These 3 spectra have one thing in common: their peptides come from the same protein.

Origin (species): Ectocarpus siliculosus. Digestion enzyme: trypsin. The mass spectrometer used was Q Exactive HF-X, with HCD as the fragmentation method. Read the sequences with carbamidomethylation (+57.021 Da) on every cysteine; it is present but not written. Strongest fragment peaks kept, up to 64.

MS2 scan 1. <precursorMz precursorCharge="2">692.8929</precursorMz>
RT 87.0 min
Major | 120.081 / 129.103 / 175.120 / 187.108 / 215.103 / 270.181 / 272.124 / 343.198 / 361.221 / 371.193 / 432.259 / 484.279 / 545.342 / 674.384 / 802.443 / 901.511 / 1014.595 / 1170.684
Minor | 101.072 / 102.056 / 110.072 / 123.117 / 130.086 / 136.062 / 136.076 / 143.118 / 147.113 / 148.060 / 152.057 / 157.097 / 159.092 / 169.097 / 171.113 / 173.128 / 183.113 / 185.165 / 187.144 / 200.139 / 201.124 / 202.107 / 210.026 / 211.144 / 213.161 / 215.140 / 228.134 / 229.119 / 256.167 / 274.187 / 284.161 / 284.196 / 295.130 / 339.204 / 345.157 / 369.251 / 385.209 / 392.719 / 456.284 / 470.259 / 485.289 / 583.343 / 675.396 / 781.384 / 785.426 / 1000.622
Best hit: DVGVLVQEIASVR - 0.99
Ions assigned: b3 at 272.12, y9 at 1014.60, y7 at 802.44, y8 at 901.51, a2 at 187.11, b4 at 371.19, b2 at 215.10, a4 at 343.20, y6 at 674.38, VG-28 internal at 129.10, y1 at 175.12, y11 at 1170.68, b5 at 484.28, y4 at 432.26, y5 at 545.34, GVL internal at 270.18, y3 at 361.22, VL-28 internal at 185.17, VL internal at 213.16, VQ internal at 228.13, VG internal at 157.10, LVQE internal at 470.26, VGV internal at 256.17, imm. E at 102.06, VGVL internal at 369.25, a5 at 456.28, imm. Q at 101.07, y7-18^2 at 392.72, b6 at 583.34, y2 at 274.19, VQ-28 internal at 200.14

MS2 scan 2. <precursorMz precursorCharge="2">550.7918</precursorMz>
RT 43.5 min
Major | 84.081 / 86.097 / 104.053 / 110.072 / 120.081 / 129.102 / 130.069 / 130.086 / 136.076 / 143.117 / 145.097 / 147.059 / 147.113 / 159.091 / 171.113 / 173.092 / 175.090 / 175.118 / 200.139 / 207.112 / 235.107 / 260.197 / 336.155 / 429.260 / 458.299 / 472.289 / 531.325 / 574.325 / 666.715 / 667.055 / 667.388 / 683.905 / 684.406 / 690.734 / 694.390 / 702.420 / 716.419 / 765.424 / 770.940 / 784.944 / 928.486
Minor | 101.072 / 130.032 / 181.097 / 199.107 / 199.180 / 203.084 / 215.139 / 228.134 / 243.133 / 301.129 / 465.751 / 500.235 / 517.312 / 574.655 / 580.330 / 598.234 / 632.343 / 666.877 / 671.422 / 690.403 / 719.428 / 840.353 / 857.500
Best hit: TAYAYTVVGR - 0.99
Ions assigned: imm. Y at 136.08, y6 at 694.39, a2 at 145.10, y7 at 765.42, b2 at 173.09, y1 at 175.12, y5 at 531.33, y8 at 928.49, b3 at 336.16

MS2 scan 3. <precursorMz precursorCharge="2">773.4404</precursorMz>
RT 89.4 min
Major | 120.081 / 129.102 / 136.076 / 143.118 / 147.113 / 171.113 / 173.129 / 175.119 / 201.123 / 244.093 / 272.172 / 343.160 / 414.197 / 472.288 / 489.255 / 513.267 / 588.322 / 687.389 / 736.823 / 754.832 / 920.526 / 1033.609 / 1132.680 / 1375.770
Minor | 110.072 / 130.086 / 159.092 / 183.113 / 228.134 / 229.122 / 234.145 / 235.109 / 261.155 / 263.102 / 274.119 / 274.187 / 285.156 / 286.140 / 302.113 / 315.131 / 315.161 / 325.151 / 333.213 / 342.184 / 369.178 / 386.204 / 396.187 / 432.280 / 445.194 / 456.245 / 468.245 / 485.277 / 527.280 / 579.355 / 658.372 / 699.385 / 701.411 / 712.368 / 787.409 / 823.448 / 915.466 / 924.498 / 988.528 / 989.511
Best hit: AVGGEVLPMIFVVSK - 0.99
Ions assigned: y8 at 920.53, a2 at 143.12, imm. F at 120.08, b2 at 171.11, y9 at 1033.61, y1-18 at 129.10, GGE internal at 244.09, b5 at 414.20, VGGE internal at 343.16, PMIFV internal at 588.32, y13 at 1375.77, y10 at 1132.68, PMIFVV internal at 687.39, b6 at 513.27, y1 at 147.11, PMIF internal at 489.26, y5 at 579.36, b3 at 228.13, LPM internal at 342.18, y2 at 234.15, a5 at 386.20, y4 at 432.28, y1-17 at 130.09, y3 at 333.21, b5-18 at 396.19, GEV internal at 286.14, b4 at 285.16

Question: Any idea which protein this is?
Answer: Heat shock protein 70-putative (Hsp, D7FNB5).

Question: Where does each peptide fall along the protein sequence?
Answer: TAYAYTVVGR (17-26), AVGGEVLPMIFVVSK (123-137), DVGVLVQEIASVR (540-552).

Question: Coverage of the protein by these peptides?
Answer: 6% of the sequence (38 out of 638 residues).